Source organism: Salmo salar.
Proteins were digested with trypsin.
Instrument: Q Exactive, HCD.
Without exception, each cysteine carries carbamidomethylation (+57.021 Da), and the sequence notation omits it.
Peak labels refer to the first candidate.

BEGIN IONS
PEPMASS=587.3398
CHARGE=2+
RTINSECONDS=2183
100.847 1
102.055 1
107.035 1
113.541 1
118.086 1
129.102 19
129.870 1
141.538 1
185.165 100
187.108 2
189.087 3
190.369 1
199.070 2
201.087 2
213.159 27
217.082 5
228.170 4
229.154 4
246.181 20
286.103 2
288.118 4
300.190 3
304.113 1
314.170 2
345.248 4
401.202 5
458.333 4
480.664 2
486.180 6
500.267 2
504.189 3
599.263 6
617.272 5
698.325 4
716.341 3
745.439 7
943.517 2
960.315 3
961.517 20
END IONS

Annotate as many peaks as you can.
118.086 = y1 +V, 246.181 = y2 +K, 345.248 = y3 +V, 458.333 = y4 +L, 745.439 = y7 +SAE, 961.517 = y9 +SE, 213.159 = b2 +LV, 300.190 = b3 +S, 716.341 = b7, 228.170 = y2-H2O, 229.154 = y2-NH3, 943.517 = y9-H2O, 698.325 = b7-H2O, 185.165 = a2, 187.108 = internal VS, 189.087 = internal SE-CO, 199.070 = internal SE-H2O, 201.087 = internal AE, 217.082 = internal SE, 286.103 = internal SES-H2O, 288.118 = internal ESA, 304.113 = internal SES, 314.170 = internal AEL, 401.202 = internal SAEL, 102.055 = immonium E

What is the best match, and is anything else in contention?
{"LVSESAELVKV": 0.99}

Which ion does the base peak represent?
What appears at m/z 185.165 is a2, namely the first 2 residues (LV), charge 1+, minus CO.

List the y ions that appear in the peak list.
y1, y2, y3, y4, y7 and y9.

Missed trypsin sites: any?
1, C-terminal to K10.